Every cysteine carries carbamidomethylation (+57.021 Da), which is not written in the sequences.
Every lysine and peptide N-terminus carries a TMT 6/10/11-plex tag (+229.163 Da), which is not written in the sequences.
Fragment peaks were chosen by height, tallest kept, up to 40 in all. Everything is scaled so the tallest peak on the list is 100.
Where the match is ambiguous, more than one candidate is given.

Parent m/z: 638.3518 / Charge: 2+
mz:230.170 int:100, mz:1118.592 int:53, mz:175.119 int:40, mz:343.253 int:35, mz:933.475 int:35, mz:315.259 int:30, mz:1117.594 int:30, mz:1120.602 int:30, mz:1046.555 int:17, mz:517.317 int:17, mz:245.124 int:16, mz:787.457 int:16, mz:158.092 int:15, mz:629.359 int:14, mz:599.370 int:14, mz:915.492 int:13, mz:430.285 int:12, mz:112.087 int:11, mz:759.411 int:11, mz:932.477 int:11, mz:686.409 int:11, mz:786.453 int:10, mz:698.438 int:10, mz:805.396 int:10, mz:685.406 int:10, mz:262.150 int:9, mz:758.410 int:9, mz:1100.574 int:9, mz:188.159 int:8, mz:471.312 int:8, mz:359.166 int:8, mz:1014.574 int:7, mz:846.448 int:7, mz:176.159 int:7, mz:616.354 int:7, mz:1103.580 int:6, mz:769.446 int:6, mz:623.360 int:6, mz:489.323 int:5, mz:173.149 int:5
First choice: LQGAVCGVSR, 0.99
PTMs: only the fixed ones | Chemical formula: C50[13C]4H95N16[15N]O16S | Monoisotopic mass: 1274.6968 Da | Mass error: -6.1 ppm | Share of listed intensity explained: 46% | Bonds covered: 7 of 9 | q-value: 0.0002 | From protein: C-type mannose receptor 2 (Mrc2, Q64449) | Protein positions: 1237-1246 | Measured neutral mass: 1274.689 Da | Order taken from the database: G3-A4, C6-G7
Peak labels: {"imm. R-NH3": 112.087, "y1-NH3": 158.092, "y1": 175.119, "intact tag": 230.170, "y2-NH3": 245.124, "y2": 262.150, "a1": 315.259, "b1": 343.253, "b2": 471.312, "b4": 599.370, "b5": 698.438, "y8": 805.396, "b7": 915.492}
Probably co-isolated: LSSPATLNSR [z=2] - b2 430.285, b3 517.317, b5 685.406, y7 758.410, b6 786.453, y9 932.477

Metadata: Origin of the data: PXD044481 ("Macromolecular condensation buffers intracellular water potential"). Sample: Mus musculus. The sample: material: primary lung fibroblasts; tmt channels: control, hypoosmotic, hyperosmotic, low temperature, high temperature (duplicates) mixed in one run. Proteins were subjected to digestion with trypsin. For these measurements the instrument was Q Exactive and fragmentation was done by HCD.